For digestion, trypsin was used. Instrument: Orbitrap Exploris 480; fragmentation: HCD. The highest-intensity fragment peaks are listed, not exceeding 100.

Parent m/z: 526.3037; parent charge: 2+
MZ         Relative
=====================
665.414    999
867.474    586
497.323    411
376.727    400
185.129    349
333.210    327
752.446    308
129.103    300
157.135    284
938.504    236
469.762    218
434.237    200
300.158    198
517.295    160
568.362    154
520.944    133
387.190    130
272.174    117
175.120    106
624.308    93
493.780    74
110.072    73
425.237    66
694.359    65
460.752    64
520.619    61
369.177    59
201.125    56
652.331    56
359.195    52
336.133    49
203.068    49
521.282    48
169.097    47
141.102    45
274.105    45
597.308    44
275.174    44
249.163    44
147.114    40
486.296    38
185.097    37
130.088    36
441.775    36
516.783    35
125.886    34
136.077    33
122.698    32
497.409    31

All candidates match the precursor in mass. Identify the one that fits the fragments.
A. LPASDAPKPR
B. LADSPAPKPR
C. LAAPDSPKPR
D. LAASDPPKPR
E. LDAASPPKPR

B
Tally of matched b and y ions: 7 for A, 16 for B, 9 for C, 9 for D and 9 for E.

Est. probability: 99%
Fragment assignments:
141.102	internal PA-CO
157.135	a2
169.097	internal PA
175.120	y1
185.129	b2
203.068	internal DS
272.174	y2
274.105	internal ADS
300.158	b3
333.210	y6 2+
359.195	a4
369.177	b4-H2O
376.727	y7 2+
387.190	b4
425.237	y8-H2O 2+
434.237	y8 2+
460.752	y9-H2O 2+
469.762	y9 2+
497.323	y4
517.295	p-H2O 2+
568.362	y5
652.331	b7
665.414	y6
752.446	y7
867.474	y8
938.504	y9